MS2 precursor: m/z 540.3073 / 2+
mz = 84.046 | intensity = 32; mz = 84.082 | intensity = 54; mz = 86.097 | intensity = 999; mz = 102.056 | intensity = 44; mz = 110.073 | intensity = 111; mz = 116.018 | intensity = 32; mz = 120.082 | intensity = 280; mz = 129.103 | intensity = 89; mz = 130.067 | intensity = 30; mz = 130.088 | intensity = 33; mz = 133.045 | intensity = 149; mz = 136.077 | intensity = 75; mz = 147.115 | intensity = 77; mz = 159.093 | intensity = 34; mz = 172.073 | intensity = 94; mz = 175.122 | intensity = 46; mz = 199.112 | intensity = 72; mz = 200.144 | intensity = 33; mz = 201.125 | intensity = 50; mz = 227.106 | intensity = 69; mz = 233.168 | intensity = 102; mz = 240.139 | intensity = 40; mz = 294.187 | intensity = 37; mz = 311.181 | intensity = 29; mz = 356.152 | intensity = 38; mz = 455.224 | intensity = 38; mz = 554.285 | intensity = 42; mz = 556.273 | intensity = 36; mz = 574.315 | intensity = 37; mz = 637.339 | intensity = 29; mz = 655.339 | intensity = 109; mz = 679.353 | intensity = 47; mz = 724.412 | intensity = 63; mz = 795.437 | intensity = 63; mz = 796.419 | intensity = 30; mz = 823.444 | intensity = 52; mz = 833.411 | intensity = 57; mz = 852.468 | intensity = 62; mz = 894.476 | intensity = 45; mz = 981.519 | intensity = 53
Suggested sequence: GNIASIMVFK
ID confidence: 60%
Alternative assignments: anything else 40%
Fragment assignments: 84.082: immonium K-17, 86.097: immonium L/I, 120.082: immonium F, 129.103: y1-18, 130.088: y1-17, 147.115: y1, 172.073: b2, 201.125: internal SI, 724.412: y6, 795.437: y7

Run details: The sample was prepared from Homo sapiens. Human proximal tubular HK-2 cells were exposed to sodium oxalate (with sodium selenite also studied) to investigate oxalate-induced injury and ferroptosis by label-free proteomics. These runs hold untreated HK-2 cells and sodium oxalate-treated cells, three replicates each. Sample conditions: strain: HK-2; material: cells. Proteins were cut into peptides with trypsin. Instrument: Q Exactive; fragmentation: HCD.